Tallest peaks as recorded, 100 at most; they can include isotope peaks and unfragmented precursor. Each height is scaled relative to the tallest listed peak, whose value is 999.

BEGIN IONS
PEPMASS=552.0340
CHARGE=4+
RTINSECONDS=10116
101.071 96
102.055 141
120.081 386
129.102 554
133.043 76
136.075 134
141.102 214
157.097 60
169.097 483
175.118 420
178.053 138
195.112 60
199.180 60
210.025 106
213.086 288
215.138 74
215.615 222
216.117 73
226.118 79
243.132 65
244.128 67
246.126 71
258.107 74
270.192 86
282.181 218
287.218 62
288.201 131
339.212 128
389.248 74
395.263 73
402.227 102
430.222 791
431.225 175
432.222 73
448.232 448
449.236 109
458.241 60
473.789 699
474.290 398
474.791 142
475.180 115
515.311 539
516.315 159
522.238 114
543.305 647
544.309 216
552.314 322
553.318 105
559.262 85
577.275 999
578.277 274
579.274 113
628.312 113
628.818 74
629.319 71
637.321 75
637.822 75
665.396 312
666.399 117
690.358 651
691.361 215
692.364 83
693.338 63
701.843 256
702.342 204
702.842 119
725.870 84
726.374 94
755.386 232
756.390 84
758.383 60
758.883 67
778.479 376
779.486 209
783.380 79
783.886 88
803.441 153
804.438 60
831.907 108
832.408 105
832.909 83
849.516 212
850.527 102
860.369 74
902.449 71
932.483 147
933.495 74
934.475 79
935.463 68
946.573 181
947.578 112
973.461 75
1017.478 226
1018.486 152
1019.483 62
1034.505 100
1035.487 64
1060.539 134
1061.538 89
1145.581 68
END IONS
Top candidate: RLC[Carbamidomethyl]LPDFDKQELLEC[Carbamidomethyl]IR
Estimated probability: 0.99
Alternative assignments: none close
Explained intensity: 62%
Bonds covered: 15 of 16
Stretches of unproven order: R1-L2
Fragment annotation: y4 at 577.275; b3 at 430.222; y5 at 690.358; b4 at 543.305; a4 at 515.311; y3 at 448.232; y1 at 175.118; imm. F at 120.081; internal-PD at 213.086; y4 iso1 at 578.277; b11^2 at 701.843; b6 at 755.386; b8 at 1017.478; b3^2 at 215.615; b4 iso1 at 544.309; y5 iso1 at 691.361; b11^2 iso1 at 702.342; b3 iso1 at 431.225; a4 iso1 at 516.315; y6 at 803.441; b8 iso1 at 1018.486; y7 at 932.483; imm. E at 102.055; y8 at 1060.539; y2 at 288.201; b11^2 iso2 at 702.842; internal-PDFD at 475.180; b10-H2O^2 at 628.312; y3 iso1 at 449.236; y13^2 at 831.907; y13^2 iso1 at 832.408; y6^2 at 402.227; imm. Q at 101.071; y11^2 iso1 at 726.374; y8 iso1 at 1061.538; y12^2 iso1 at 783.886; b2 at 270.192; y4-H2O at 559.262; b6 iso1 at 756.390; y11^2 at 725.870; y5 iso2 at 692.364; y13^2 iso2 at 832.909; y12^2 at 783.380; imm. C(cam) at 133.043; b10^2 iso1 at 637.822; b10^2 at 637.321; internal-EL-CO at 215.138; internal-QE at 258.107; b10-H2O^2 iso1 at 628.818; b3^2 iso1 at 216.117; b7 at 902.449; b10-H2O^2 iso2 at 629.319; b9 at 1145.581; b12^2 iso1 at 758.883; internal-DK at 244.128; internal-EL at 243.132; b8 iso2 at 1019.483; b12^2 at 758.383; y6 iso1 at 804.438

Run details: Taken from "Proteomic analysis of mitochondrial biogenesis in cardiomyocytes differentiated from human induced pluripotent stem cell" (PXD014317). The study covers Homo sapiens and Mus musculus. Experimental condition: material: heart; time: adult (90 days); extract: mitochondria-enriched protein extract. Proteins were cut into peptides with trypsin. Note that the instrument was Q Exactive.